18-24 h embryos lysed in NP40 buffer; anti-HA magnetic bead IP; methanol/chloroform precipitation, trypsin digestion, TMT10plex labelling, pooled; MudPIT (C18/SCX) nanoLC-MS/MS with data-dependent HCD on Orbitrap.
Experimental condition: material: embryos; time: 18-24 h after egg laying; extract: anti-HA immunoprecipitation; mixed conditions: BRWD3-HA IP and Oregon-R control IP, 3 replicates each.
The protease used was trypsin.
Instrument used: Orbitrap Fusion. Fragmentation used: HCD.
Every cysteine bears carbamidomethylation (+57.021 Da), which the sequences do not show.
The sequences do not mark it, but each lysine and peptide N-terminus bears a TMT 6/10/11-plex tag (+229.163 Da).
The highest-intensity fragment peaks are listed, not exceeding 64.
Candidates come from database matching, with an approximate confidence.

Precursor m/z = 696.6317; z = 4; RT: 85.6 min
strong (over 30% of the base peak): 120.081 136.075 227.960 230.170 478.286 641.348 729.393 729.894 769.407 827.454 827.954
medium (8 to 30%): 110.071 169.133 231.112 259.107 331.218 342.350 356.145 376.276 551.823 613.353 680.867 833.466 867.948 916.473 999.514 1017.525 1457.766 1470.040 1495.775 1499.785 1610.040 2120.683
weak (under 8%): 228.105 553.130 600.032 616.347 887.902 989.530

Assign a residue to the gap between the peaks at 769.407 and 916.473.
Taking the difference yields 147.066, in agreement with phenylalanine (F), residue mass 147.068.

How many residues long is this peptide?
19 residues.

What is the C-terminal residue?
Lysine (K)

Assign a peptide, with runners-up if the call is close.
TFYQFTLPVPEELREEAQK
Confidence: 99%

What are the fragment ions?
  827.954 y12++ 13C
  827.454 y12++
  120.081 imm. F
  729.894 y10++ 13C
  729.393 y10++
  769.407 b4
  136.075 imm. Y
  478.286 b2
  641.348 b3
  230.170 tag ion
  999.514 b6-H2O
  376.276 y1
  331.218 b1
  916.473 b5
  1017.525 b6
  1457.766 y10
  551.823 y7++
  680.867 y9++
  613.353 a3
  356.145 internal PEE
  616.347 y8++
  989.530 a6

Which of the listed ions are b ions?
b1, b2, b3, b4, b5 and b6.

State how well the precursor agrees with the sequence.
Expected m/z 696.6310; deviation +1.1 ppm.

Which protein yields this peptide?
Fragile X messenger ribonucleoprotein 1 homolog (Fmr1, Q9NFU0), residues 127 to 145; the same sequence is also encoded elsewhere (other genes: 3).